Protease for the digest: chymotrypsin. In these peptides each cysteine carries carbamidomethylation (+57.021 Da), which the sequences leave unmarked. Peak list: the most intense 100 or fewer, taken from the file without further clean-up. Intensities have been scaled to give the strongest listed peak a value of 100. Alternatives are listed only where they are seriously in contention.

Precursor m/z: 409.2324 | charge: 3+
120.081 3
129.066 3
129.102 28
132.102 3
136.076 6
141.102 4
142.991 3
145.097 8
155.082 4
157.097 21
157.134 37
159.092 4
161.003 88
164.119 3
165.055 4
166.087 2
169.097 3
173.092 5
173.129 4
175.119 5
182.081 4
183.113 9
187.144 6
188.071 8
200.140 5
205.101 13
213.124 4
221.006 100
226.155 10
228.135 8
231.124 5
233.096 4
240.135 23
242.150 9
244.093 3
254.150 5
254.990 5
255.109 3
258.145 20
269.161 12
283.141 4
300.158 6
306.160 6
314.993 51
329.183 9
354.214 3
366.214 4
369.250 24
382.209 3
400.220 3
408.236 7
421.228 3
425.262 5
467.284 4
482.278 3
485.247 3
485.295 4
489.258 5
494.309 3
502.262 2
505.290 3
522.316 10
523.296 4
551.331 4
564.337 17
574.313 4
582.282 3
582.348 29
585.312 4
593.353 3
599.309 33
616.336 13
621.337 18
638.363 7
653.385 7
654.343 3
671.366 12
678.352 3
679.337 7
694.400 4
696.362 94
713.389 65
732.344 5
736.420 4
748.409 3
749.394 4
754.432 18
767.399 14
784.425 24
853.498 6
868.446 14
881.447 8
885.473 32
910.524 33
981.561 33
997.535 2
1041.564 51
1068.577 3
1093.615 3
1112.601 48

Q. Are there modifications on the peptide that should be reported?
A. No modifications to list.

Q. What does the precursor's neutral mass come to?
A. 1224.675 Da, found by subtracting 1.00728 from the m/z and multiplying the difference by 3.

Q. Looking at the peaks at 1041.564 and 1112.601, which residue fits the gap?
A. Between the peaks lies a gap of 71.037, matching alanine (A), for which the residue mass is 71.037.

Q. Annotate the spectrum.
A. 306.160: y2 +RM, 616.336: y5 +PGR, 713.389: y6 +P, 784.425: y7 +A, 885.473: y8 +T, 1041.564: y10 +GV, 1112.601: y11 +A, 242.150: b3 +IAG, 502.262: y4-NH3, 599.309: y5-NH3, 300.158: y5-NH3^2, 696.362: y6-NH3, 767.399: y7-NH3, 868.446: y8-NH3, 157.134: a2, 228.135: int AGV, 240.135: int GVT-H2O, 258.145: int GVT, 329.183: int AGVT, 408.236: int PPGR, 467.284: int PGRR, 564.337: int PPGRR

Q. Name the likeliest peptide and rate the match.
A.
1. IAGVTAPPGRRM - 0.99

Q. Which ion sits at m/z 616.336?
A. The peak at m/z 616.336 comes from y5, that is, the last 5 residues (PGRRM), charge 1+.